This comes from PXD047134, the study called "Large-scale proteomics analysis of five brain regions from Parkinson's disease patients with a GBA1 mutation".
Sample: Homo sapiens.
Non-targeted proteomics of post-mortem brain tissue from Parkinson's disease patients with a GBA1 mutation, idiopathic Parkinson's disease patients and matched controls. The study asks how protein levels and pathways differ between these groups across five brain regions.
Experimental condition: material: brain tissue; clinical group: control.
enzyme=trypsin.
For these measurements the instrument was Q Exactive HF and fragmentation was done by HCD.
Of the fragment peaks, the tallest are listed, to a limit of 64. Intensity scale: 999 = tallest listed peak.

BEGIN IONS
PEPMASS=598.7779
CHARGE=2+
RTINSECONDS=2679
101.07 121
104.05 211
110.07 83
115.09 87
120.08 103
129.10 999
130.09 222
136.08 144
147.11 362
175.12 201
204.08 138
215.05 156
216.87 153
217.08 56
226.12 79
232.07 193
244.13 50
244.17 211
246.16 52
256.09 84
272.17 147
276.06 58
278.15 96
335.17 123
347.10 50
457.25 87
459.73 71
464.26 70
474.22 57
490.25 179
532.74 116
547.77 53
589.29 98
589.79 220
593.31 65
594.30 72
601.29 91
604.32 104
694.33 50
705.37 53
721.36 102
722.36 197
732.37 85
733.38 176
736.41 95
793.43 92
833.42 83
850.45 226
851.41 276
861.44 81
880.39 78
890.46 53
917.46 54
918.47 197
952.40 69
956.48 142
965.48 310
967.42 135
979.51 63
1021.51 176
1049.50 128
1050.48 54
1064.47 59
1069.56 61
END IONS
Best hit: AC(cam)DGGGGALGHPK
Confidence: near certain
Molecular formula: C48H77N17O17S; Error: +0.7 ppm; Share of listed intensity explained: 36%; Bonds covered: 6 of 12; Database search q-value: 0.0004; Protein match: NADH dehydrogenase [ubiquinone] iron-sulfur protein 6, mitochondrial (NDUFS6, O75380); Organism: Homo sapiens; Measured neutral mass: 1195.541 Da; Termini: one end was not made by the enzyme; Order not fixed by the main ion series: A1-C2, G6-H11
Explained peaks: 129.10 y1-H2O, 147.11 y1, 965.48 y11, 850.45 y10, 130.09 y1-NH3, 244.17 y2, 232.07 b2, 204.08 a2, 736.41 y8, 793.43 y9, 833.42 y10-NH3, 110.07 imm(H), 347.10 b3